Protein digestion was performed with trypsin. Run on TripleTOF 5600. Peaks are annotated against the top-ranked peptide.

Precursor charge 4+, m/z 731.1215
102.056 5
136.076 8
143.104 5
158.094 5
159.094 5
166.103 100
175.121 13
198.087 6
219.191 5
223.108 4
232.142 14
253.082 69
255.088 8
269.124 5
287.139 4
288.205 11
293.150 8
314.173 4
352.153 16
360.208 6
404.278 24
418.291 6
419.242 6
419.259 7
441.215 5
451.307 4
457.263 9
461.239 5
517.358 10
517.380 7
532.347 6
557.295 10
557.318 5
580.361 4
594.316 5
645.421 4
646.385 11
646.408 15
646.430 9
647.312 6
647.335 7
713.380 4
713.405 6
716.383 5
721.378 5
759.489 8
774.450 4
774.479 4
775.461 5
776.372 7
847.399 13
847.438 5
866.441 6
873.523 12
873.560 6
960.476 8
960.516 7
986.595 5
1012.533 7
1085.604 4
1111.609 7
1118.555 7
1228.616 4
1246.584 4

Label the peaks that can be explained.
102.056 imm(E) | 158.094 y1-NH3 | 159.094 imm(W) | 175.121 y1 | 404.278 b1 | 461.239 y4 | 517.358 b2 | 646.408 b3 | 647.335 y5 | 759.489 b4 | 776.372 y6 | 847.399 y7 | 873.523 b5 | 960.476 y8 | 1085.604 b7-H2O | 1118.555 y10 | 1228.616 y11-H2O

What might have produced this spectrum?
1. [iTRAQ8plex]-VIELNTEADGSEIQSALAEWTGQR (99%)